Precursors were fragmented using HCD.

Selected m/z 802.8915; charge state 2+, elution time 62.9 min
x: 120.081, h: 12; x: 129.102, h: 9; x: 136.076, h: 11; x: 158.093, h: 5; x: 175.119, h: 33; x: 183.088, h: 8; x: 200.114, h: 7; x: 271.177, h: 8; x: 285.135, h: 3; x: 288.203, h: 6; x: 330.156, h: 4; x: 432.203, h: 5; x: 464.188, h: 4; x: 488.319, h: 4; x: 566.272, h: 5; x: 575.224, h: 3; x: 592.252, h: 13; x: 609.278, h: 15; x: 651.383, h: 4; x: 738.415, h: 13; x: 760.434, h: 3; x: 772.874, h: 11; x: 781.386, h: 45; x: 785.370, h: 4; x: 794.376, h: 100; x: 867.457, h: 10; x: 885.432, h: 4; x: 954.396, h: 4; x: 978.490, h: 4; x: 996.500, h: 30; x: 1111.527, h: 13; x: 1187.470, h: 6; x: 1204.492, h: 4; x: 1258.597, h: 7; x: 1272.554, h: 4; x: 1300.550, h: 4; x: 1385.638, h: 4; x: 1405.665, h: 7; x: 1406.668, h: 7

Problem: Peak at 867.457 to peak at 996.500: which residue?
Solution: Subtraction gives 129.043, which matches the residue mass of glutamate (E) (129.043).

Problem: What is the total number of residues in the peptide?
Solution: The peptide has 12 residues.

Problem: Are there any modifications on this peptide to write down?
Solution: Yes, specifically carbamylation on the N-terminus.

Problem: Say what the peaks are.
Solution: 175.12 y(1), 288.20 y(2), 488.32 y(4), 651.38 y(5), 738.42 y(6), 867.46 y(7), 996.50 y(8), 1111.53 y(9), 1258.60 y(10), 1405.67 y(11), 200.11 b(1), 609.28 b(4), 954.40 b(7), 1204.49 b(9), 158.09 y(1)-NH3, 271.18 y(2)-NH3, 978.49 y(8)-H2O, 330.16 b(2)-NH3, 592.25 b(4)-NH3, 1187.47 b(9)-NH3, 1300.55 b(10)-NH3, 794.38 precursor-NH3++, 120.08 F immonium, 136.08 Y immonium, 1406.67 y(11) M+1

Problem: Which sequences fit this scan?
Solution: [Carbamyl]-RFFDEESYSLLR
Match probability: 0.99

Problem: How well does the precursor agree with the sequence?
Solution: The theoretical m/z is 802.8888, which gives an error of +3.3 ppm.

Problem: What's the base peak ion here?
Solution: The ion observed at m/z 794.376 is precursor-NH3++. It represents the whole peptide after loss of ammonia.